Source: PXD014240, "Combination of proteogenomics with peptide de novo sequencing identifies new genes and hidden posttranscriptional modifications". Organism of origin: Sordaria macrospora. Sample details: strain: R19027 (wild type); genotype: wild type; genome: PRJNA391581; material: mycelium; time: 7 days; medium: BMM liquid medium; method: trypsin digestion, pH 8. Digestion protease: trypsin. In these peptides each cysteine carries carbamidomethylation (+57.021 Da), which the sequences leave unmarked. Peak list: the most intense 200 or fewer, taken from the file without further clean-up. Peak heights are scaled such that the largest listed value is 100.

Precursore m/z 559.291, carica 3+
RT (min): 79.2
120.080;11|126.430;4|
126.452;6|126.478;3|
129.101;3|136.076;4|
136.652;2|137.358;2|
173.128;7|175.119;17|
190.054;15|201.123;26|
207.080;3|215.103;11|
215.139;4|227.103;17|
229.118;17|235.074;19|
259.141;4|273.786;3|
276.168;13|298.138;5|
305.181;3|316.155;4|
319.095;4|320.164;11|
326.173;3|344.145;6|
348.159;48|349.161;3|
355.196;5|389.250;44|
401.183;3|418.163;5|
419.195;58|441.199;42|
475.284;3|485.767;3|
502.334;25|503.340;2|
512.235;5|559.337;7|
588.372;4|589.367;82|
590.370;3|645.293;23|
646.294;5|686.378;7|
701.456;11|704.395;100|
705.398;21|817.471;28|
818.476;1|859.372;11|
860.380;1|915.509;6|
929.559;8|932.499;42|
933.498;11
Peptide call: M[+15.9949]SLAPEVDLDSLITR
Certainty: 99%
Monoisotopic mass: 1674.8498 Da | Matched intensity: 85% | Bonds covered: 12 of 14 | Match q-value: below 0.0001 | Protein's organism: Sordaria macrospora
Fragment annotation: 704.395 -> y6, 589.367 -> y5, 419.195 -> b4, 348.159 -> b3, 389.250 -> y3, 932.499 -> y8, 441.199 -> PEVD internal, 817.471 -> y7, 201.123 -> SL internal, 502.334 -> y4, 645.293 -> b6, 705.398 -> y6 isotope, 235.074 -> b2, 229.118 -> EV internal, 227.103 -> PE internal, 175.119 -> y1, 276.168 -> y2, 933.498 -> y8 isotope, 215.103 -> VD internal, 320.164 -> a3, 686.378 -> y6-H2O, 173.128 -> SL-CO internal, 344.145 -> EVD internal, 646.294 -> b6 isotope, 298.138 -> APE internal, 355.196 -> b4-CH4SO, 259.141 -> y2-NH3, 215.139 -> IT internal, 401.183 -> b4-H2O, 326.173 -> PEV internal, 349.161 -> b3 isotope, 207.080 -> a2, 590.370 -> y5 isotope, 503.340 -> y4 isotope, 818.476 -> y7 isotope